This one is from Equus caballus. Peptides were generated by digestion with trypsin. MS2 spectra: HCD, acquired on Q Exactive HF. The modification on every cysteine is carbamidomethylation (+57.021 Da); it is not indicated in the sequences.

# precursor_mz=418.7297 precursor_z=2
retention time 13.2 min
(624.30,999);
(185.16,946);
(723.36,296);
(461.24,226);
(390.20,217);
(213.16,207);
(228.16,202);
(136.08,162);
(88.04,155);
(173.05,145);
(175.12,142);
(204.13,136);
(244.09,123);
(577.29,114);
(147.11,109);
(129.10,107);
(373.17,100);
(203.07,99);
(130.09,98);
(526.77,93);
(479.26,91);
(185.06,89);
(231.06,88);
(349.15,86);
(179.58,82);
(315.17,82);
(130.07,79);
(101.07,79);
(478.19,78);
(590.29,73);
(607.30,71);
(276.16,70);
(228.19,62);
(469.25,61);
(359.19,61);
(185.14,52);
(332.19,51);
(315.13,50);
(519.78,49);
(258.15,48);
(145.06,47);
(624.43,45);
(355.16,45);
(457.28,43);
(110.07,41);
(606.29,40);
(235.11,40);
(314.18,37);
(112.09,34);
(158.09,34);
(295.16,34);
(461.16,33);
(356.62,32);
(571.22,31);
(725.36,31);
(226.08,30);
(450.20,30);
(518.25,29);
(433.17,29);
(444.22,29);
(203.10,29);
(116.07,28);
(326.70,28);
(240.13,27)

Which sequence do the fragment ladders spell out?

At charge 2+, a precursor m/z of 418.7297 gives a neutral mass of 835.445 Da.

y series | from C-terminus | start H2O + H+ (19.018):
y1 147.11: +128.09 = K
y2 276.16: +129.05 = E
y3 390.20: +114.04 = N
y4 461.24: +71.04 = A
y5 624.30: +163.06 = Y
y6 723.36: +99.06 = V
Subtracting the last y ion from MH+: 113.09 = L/I

The matched peptide reads IVYANEK and has a calculated mass of 835.444 Da. These steps cannot tell L from I.

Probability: 99%
Peak identities: y1 +K = 147.11 | y2 +E = 276.16 | y3 +N = 390.20 | y4 +A = 461.24 | y5 +Y = 624.30 | y6 +V = 723.36 | b2 +IV = 213.16 | y1-H2O = 129.10 | y1-NH3 = 130.09 | y2-H2O = 258.15 | y3-NH3 = 373.17 | y5-H2O = 606.29 | a2 = 185.16 | int. NE-H2O = 226.08 | int. YA = 235.11 | int. NE = 244.09 | int. ANE = 315.13 | int. YAN = 349.15 | int. YANE = 478.19 | imm(Y) = 136.08